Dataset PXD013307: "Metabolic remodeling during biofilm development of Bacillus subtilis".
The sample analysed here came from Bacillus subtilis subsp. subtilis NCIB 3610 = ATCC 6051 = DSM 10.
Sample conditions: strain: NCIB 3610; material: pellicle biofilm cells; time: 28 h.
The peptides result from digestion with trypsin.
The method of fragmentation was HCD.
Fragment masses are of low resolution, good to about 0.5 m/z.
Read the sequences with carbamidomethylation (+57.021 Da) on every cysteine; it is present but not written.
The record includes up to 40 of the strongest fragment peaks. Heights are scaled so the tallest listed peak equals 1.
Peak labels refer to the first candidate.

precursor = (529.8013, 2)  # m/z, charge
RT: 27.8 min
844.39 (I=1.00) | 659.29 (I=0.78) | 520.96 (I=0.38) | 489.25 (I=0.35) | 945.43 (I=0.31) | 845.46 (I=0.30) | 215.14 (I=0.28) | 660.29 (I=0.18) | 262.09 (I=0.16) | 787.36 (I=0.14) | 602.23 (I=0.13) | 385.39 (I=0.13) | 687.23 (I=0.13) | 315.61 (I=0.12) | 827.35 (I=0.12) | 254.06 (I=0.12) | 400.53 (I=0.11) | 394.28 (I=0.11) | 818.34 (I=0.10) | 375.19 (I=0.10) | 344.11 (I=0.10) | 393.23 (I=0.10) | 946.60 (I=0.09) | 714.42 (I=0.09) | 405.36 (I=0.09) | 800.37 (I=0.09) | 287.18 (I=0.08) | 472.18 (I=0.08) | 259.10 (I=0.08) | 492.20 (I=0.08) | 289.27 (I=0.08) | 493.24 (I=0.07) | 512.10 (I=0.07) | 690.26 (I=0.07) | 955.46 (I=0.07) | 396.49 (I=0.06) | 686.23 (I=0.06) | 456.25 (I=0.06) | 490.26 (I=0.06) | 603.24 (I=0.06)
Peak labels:
* 262.09 = y2 +SR
* 375.19 = y3 +L
* 489.25 = y4 +N
* 602.23 = y5 +I
* 659.29 = y6 +G
* 787.36 = y7 +Q
* 394.28 = y7^2+
* 844.39 = y8 +G
* 945.43 = y9 +T
* 215.14 = b2 +LT
* 472.18 = y4-NH3
* 827.35 = y8-NH3
* 254.06 = b3-H2O
* 520.96 = p-H2O^2+
* 490.26 = y4 M+1
* 603.24 = y5 M+1
* 660.29 = y6 M+1
* 845.46 = y8 M+1
* 946.60 = y9 M+1
Assignment: LTGQGINLSR
Certainty: secure
Mods: none | Elemental formula: C44H79N15O15 | Calculated mass: 1057.5880 Da | Precursor mass error: +0.0 ppm | Intensity explained: 72% | Bond coverage: 8 of 9 | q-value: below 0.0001 | Protein: GTPase HflX (hflX, P94478) | Protein's organism: Bacillus subtilis | Order not fixed by the main ion series: S9-R10